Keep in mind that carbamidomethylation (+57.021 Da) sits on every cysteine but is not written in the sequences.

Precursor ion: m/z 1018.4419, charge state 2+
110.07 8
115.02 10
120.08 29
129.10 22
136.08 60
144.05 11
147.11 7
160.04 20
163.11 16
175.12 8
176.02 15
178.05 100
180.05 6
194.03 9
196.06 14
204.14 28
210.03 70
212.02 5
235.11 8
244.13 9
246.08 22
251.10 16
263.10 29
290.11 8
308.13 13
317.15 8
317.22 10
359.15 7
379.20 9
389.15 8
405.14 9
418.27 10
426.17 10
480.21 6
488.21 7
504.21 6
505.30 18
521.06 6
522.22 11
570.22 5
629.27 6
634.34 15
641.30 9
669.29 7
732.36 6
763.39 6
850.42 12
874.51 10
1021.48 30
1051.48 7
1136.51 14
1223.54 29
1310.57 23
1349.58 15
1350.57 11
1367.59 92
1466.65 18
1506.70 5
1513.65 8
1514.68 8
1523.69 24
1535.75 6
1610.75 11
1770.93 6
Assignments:
y1 +K	147.11
y2 +G	204.14
y3 +L	317.22
y4 +T	418.27
y5 +S	505.30
y6 +E	634.34
y7 +E	763.39
y8 +S	850.42
y10 +GN	1021.48
y11 +D	1136.51
y12 +S	1223.54
y13 +S	1310.57
y14 +G	1367.59
y15 +V	1466.65
y16 +G	1523.69
b2 +FD	263.10
b3 +Y	426.17
b5 +SG	570.22
b6 +V	669.29
y1-H2O	129.10
y14-H2O	1349.58
y14-NH3	1350.57
a2	235.11
int SGV	244.13
int YS	251.10
int YSG-H2O	290.11
int YSG	308.13
immonium F	120.08
immonium Y	136.08
Candidates, best first:
1. FDYSGVGSSDGNSEESTLGK - 0.99
Mods: none | Calculated mass: 2034.8654 Da | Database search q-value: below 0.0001 | Species: Homo sapiens | Order taken from the database: F1-D2, G11-N12

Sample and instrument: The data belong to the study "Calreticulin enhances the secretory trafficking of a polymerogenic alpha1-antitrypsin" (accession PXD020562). Origin (species): Homo sapiens. The peptides result from digestion with trypsin. The method of fragmentation was HCD.